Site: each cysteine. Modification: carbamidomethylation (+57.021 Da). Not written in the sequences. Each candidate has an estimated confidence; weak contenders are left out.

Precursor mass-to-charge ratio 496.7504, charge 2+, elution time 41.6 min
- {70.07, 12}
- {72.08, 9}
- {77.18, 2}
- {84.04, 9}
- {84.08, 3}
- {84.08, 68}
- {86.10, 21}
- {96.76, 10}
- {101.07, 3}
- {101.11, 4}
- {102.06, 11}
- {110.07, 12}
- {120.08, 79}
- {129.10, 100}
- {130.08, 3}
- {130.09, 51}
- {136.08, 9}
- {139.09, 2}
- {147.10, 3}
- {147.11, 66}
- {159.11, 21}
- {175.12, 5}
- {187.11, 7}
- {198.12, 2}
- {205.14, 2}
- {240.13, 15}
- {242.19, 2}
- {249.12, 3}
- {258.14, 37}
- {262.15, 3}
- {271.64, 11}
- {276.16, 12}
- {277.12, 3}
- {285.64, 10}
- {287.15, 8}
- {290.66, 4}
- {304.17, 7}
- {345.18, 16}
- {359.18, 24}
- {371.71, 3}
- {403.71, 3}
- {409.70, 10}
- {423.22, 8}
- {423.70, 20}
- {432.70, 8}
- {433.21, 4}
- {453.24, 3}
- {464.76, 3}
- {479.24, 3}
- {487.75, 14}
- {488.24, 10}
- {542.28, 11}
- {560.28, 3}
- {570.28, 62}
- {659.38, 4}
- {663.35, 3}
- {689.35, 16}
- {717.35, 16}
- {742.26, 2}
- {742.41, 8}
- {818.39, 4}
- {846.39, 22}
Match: FREHFEK (near certain)
Chemical formula: C46H65N13O12 | Bond coverage: 5 of 6 | Protein match: RRM domain-containing protein (TRIADDRAFT_5340, B3RKY0) | Observed mass: 991.486 Da
Annotation: y(1)-18 129.10 | imm(F) 120.08 | imm(K-17) 84.08 | y(1) 147.11 | b(4) 570.28 | y(1)-17 130.09 | y(2)-18 258.14 | b(5)^2 359.18 | b(6) 846.39 | b(6)^2 423.70 | a(5) 689.35 | b(5) 717.35 | prec-18^2 487.75 | imm(H) 110.07 | y(2) 276.16 | imm(E) 102.06 | a(4) 542.28 | b(4)^2 285.64 | prec-17^2 488.24 | imm(E-18) 84.04 | y(3) 423.22 | b(2)-17 287.15 | b(2) 304.17 | imm(K) 101.11 | FE-28 internal 249.12 | y(4) 560.28 | FE internal 277.12

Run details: Sample species: Trichoplax sp. H2. The sample: material: whole animals. The proteins underwent trypsin digestion. MS/MS on Q Exactive, fragmentation by HCD.